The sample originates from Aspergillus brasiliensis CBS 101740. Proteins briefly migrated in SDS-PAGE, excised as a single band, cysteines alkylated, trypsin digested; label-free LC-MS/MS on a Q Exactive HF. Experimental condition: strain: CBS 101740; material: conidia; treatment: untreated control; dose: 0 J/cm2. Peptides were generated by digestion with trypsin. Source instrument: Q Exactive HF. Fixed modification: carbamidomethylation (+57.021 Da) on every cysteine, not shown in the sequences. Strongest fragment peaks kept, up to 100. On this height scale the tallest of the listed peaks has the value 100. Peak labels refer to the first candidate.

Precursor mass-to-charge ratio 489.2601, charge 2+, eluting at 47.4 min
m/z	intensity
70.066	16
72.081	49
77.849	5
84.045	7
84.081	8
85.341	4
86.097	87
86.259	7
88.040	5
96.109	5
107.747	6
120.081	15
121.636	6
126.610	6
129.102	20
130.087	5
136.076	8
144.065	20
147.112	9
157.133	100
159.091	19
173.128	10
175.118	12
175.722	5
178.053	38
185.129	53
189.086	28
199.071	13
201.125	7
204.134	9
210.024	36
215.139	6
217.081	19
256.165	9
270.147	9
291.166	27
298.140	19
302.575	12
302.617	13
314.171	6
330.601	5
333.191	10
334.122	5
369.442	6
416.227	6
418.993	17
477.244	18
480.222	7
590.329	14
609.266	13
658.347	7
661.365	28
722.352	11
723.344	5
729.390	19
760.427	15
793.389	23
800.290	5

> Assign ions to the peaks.
y1	147.112
y2	333.191
y3	480.222
y4	609.266
y5	722.352
y6	793.389
b2	185.129
b3	256.165
y1-H2O	129.102
y1-NH3	130.087
y3-CH4SO	416.227
y6-CH4SO	729.390
a2	157.133
internal-ALE	314.171
imm E-H2O	84.045
imm K-NH3	84.081
imm L/I	86.097
imm W	159.091

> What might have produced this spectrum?
ALALEM(+15.99)WK (fairly confident)
Looks chimeric with: DTVALWSGK, charge 2, m/z 488.76; its peaks: y2 204.134, b2 217.081, y3 291.166, y4 477.244, y5 590.329, y6 661.365